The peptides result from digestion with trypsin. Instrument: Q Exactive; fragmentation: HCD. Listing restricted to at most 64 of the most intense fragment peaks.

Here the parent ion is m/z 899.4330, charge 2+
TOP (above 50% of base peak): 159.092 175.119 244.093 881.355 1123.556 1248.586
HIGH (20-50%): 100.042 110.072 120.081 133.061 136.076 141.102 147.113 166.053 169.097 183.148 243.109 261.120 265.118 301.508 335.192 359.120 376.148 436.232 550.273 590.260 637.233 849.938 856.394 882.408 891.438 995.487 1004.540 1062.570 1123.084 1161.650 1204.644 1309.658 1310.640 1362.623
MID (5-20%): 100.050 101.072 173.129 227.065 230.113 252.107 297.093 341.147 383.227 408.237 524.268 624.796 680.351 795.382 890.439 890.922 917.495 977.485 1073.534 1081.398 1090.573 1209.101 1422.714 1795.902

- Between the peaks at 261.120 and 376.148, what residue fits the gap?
  The gap equals 115.028 and corresponds to aspartate (D), which has a residue mass of 115.027.

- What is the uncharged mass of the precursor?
  1796.851 Da [(m/z − 1.00728) × 2].

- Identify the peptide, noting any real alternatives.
  - ILNAHMDSLQWIDQN, 0.99

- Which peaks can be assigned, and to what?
  - y2-NH3, 244.093
- immonium W, 159.092
- b10, 1123.556
- immonium H, 110.072
- b8, 882.408
- b11, 1309.658
- y2, 261.120
- b9, 995.487
- int(LNAH), 436.232
- y2-H2O, 243.109
- y3-NH3, 359.120
- y3, 376.148
- y1, 133.061
- immonium Q, 101.072
- b9-H2O, 977.485
- b12, 1422.714
- b7, 795.382
- b6, 680.351
- precursor-H2O 2+, 890.439
- precursor-NH3 2+, 890.922

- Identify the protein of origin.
  Nuclear pore glycoprotein p62 (NUP62, P37198, Homo sapiens), residues 477 to 491; the same sequence is also encoded elsewhere (other genes: 12).

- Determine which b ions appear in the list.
  b6, b7, b8, b9, b10, b11 and b12.

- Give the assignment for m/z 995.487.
  m/z 995.487 is due to b9, that is, the first 9 residues (ILNAHMDSL), charge 1+.